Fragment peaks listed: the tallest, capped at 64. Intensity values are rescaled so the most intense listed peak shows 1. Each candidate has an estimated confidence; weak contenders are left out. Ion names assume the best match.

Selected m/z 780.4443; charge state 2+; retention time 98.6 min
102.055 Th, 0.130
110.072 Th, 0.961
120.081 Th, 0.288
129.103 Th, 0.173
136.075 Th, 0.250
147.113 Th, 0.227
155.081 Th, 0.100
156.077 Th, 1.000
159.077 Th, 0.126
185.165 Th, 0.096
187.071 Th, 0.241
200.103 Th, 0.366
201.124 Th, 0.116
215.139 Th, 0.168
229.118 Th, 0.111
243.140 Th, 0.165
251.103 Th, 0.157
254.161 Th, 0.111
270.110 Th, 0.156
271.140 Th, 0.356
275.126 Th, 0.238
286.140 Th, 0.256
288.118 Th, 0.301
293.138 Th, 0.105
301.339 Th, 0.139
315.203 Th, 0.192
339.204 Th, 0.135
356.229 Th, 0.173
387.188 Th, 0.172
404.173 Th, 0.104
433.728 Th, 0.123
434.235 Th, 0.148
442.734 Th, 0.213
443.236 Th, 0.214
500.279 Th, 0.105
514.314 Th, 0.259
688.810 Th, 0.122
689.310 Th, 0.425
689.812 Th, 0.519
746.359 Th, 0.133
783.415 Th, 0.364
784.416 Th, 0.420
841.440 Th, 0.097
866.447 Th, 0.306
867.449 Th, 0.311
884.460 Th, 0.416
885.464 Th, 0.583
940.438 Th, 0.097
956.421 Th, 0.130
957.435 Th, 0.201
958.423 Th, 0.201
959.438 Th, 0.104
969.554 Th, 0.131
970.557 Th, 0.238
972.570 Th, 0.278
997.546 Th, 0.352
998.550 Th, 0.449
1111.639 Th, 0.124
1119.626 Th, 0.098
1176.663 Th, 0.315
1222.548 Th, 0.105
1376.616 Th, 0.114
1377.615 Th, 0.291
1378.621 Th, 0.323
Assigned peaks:
147.113,y1+
972.570,y9+
1176.663,y11+
200.103,b3+
271.140,b4+
129.103,y1-H2O+
957.435,b11-H2O+
958.423,b11-NH3+
120.081,Imm-F
Match: AGAALGFGTDNVILIK
Estimated confidence: very likely, 90%
Chemical formula: C71H118N18O21
Theoretical neutral mass: 1558.8719 Da
Precursor mass error: +1.4 ppm
Matched intensity: 16%
Species: Mus musculus

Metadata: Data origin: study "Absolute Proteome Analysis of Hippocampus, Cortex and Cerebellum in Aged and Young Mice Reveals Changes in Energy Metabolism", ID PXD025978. Organism of origin: Mus musculus. The proteins had been digested by trypsin. Data were collected with HCD fragmentation on Q Exactive HF.